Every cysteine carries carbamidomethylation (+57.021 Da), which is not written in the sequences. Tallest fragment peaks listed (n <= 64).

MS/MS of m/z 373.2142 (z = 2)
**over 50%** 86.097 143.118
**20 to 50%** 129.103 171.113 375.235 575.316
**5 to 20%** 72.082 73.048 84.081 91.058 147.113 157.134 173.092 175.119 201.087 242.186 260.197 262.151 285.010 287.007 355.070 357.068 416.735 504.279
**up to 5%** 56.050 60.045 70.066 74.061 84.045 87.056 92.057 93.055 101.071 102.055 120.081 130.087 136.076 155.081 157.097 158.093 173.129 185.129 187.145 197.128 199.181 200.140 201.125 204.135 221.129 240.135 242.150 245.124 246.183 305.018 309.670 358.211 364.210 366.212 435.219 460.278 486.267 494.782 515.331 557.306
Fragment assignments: S immonium at 60.045, E-H2O immonium at 84.045, L/I immonium at 86.097, E immonium at 102.055, a_2 at 143.118, int LA-CO at 157.134, y_1-NH3 at 158.093, b_2 at 171.113, int AE-CO at 173.092, int IS-CO at 173.129, y_1 at 175.119, int LA at 185.129, int AE at 201.087, int IS at 201.125, b_3 at 242.150, y_2-NH3 at 245.124, y_2 at 262.151, y_3-NH3 at 358.211, prec-H2O^2 at 364.210, y_3 at 375.235, y_4-H2O at 486.267, y_4 at 504.279, y_5-H2O at 557.306, y_5 at 575.316
Leading candidate: GLAEISR
Reliability: 0.99
Modified residues: none; Calculated monoisotopic mass: 744.4130 Da; Precursor mass error: +1.1 ppm; Matched intensity: 63%; Cleavages seen: 5 of 6; Source protein: Glycerol-3-phosphate dehydrogenase [NAD(P)+] (gpsA, P64190); Protein's organism: Staphylococcus aureus; Precursor neutral mass: 744.414 Da; Stretches of unproven order: G1-L2

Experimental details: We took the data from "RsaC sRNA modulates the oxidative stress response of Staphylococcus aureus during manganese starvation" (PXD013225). Sample: Staphylococcus aureus. Recorded for this sample: material: cytoplasmic proteins; method: label-free nanoLC-MS/MS. The proteins were cleaved with trypsin.